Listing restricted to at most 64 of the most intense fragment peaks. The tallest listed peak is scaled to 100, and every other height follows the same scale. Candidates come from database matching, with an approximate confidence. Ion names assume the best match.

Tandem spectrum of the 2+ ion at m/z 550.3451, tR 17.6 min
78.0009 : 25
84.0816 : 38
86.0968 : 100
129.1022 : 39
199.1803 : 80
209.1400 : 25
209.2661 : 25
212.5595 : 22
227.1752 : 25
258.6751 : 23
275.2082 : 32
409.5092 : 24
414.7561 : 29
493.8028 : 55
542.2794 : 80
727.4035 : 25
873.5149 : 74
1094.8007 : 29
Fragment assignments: 84.0816 -> immonium K-NH3; 86.0968 -> immonium L/I; 129.1022 -> y1-H2O; 199.1803 -> a2; 227.1752 -> b2; 275.2082 -> y2; 493.8028 -> y9^2+; 873.5149 -> y8
Top candidate: ILGNGKLEKK (prob. 90%)
Chemical formula: C49H90N14O14 | Monoisotopic mass: 1098.6761 Da | Precursor mass error: -0.4 ppm | Bond coverage: 3 of 9 | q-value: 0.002 | From protein: Large ribosomal subunit protein uL15 (rplO, A0ABN3ZFF4) | Position in protein: 111-120 | Precursor neutral mass: 1098.676 Da | Residues whose order the peaks leave open: G3-E8

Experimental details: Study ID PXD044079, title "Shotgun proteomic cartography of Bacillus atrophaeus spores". Sample organism: Bacillus atrophaeus ATCC 9372. Enzyme: trypsin. The spectra were recorded on Q Exactive HF.